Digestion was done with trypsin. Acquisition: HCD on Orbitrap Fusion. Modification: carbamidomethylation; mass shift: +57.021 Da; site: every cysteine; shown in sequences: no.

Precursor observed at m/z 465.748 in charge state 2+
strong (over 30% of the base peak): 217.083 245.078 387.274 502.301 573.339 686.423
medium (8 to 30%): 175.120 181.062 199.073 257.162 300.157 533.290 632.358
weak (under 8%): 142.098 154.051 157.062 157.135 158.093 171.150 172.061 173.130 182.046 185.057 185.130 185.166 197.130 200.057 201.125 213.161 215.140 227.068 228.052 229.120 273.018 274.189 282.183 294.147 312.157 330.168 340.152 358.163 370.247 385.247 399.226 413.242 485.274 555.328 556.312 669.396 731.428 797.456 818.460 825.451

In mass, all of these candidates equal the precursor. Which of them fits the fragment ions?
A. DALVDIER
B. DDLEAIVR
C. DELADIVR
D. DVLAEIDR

C: DELADIVR. Compare the matched b and y ions: 3 for A, 3 for B, 8 for C and 2 for D.

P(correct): 0.99
Interpreted peaks: int(LA-CO) at 157.135, y(1)-NH3 at 158.093, y(1) at 175.120, int(LA) at 185.130, int(IV-CO) at 185.166, int(DI-CO) at 201.125, int(IV) at 213.161, a(2) at 217.083, b(2)-H2O at 227.068, int(DI) at 229.120, b(2) at 245.078, y(2)-NH3 at 257.162, y(2) at 274.189, int(LAD) at 300.157, a(3) at 330.168, b(3)-H2O at 340.152, b(3) at 358.163, y(3)-NH3 at 370.247, y(3) at 387.274, int(ADIV) at 399.226, int(LADI) at 413.242, y(4)-NH3 at 485.274, y(4) at 502.301, y(5)-H2O at 555.328, y(5)-NH3 at 556.312, y(5) at 573.339, y(6)-NH3 at 669.396, y(6) at 686.423, y(7)-H2O at 797.456